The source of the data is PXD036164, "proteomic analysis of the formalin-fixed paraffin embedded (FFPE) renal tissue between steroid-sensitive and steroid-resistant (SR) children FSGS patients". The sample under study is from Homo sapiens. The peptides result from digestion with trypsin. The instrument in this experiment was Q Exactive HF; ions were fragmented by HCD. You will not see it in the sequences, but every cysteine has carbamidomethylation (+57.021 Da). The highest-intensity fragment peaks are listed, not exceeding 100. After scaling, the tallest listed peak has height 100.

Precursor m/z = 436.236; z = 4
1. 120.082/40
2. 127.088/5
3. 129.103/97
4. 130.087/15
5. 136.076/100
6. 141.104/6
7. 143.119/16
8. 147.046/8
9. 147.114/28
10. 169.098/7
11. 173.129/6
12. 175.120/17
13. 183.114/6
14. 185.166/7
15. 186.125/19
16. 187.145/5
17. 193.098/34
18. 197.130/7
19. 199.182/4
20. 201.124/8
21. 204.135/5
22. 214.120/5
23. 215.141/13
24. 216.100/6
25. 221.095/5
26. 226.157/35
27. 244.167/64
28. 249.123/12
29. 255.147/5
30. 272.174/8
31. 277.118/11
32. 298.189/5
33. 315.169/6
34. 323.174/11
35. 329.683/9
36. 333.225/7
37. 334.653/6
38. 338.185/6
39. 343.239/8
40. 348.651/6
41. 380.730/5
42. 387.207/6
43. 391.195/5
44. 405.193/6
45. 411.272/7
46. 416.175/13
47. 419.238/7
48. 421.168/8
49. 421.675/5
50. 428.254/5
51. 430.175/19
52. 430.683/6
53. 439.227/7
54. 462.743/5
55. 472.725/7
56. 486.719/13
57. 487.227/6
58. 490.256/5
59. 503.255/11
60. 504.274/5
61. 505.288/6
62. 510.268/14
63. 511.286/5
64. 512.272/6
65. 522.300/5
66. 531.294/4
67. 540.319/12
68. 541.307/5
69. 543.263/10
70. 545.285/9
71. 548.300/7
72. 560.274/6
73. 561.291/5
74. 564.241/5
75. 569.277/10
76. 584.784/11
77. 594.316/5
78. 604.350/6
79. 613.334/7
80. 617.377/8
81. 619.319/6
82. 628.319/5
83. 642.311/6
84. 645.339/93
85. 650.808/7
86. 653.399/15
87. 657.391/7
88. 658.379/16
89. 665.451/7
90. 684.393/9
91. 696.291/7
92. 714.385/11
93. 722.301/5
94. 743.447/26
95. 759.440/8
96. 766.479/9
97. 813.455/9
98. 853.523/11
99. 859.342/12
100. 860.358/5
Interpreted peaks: 129.10 is y1-H2O, 130.09 is y1-NH3, 136.08 is Y immonium, 147.11 is y1, 193.10 is a2, 221.10 is b2, 226.16 is y2-H2O, 244.17 is y2, 315.17 is internal-TNV, 338.19 is internal-SHI, 343.24 is y3, 421.17 is b8-H2O²⁺, 428.25 is internal-LTNV, 430.18 is b8²⁺, 486.72 is b9²⁺, 543.26 is b10²⁺, 584.78 is b11-H2O²⁺, 650.81 is b12²⁺, 657.39 is y6, 722.30 is b7, 859.34 is b8
Candidate sequences:
1. YGGHGYSHILTNVVPK (confidence 99%)
PTMs: none
Elemental formula: C80H120N22O22
Cleavages seen: 9 of 15
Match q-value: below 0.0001
Observed mass: 1740.915 Da
Residues the ladder does not order: Y1-G2, G3-S7, T11-N12